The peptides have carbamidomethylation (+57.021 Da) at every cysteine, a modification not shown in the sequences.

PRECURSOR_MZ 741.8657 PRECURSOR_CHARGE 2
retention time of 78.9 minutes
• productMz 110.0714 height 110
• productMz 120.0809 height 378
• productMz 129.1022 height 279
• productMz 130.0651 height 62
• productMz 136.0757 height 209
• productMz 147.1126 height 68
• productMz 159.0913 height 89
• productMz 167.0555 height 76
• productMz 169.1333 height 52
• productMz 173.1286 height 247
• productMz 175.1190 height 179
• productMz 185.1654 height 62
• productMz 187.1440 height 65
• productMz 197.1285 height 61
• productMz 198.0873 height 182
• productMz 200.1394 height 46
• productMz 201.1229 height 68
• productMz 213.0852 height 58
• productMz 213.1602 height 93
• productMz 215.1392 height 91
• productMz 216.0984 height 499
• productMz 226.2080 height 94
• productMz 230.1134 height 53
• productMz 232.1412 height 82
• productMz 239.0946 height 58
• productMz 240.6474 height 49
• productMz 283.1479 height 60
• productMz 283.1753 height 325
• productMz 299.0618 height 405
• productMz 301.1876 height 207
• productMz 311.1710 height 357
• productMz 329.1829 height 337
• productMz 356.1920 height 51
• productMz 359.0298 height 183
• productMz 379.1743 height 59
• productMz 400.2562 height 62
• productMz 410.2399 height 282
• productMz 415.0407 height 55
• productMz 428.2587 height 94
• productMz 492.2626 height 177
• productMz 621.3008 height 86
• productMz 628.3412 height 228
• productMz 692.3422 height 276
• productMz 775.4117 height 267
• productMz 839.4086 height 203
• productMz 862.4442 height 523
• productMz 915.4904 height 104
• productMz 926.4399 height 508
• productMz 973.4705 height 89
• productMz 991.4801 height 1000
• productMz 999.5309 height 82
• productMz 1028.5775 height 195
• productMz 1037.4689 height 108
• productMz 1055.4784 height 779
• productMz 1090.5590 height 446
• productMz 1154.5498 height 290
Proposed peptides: {"GGTLVESFAELM[Oxidation]GR": 0.99}
Mods: oxidation on M12
Molecular formula: C63H103N17O22S
Calculated mass: 1481.7184 Da
Precursor error: -1.1 ppm
Matched intensity: 72%
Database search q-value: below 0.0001
Residues the ladder does not order: G1-T3
Peak assignments: 120.08 (imm. F), 175.12 (y1), 185.17 (int(LV-CO)), 187.14 (int(TL-CO)), 197.13 (int(TL-H2O)), 198.09 (b3-H2O), 213.16 (int(LV)), 215.14 (int(TL)), 216.10 (b3), 232.14 (y2), 301.19 (a4), 311.17 (b4-H2O), 329.18 (b4), 379.17 (y3), 400.26 (a5), 410.24 (b5-H2O), 428.26 (b5), 492.26 (y4), 621.30 (y5), 628.34 (y6-CH4SO), 692.34 (y6), 775.41 (y7-CH4SO), 839.41 (y7), 862.44 (b9), 926.44 (y8), 973.47 (b10-H2O), 991.48 (b10), 1037.47 (y9-H2O), 1055.48 (y9), 1090.56 (y10-CH4SO), 1154.55 (y10)

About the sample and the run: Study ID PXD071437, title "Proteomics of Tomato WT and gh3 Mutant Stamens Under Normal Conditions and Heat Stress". The sample is from Solanum lycopersicum. Experimental condition: strain: Micro-Tom; material: stamens from 10 mm floral buds. Digestion protease: trypsin. Acquisition was done on Q Exactive.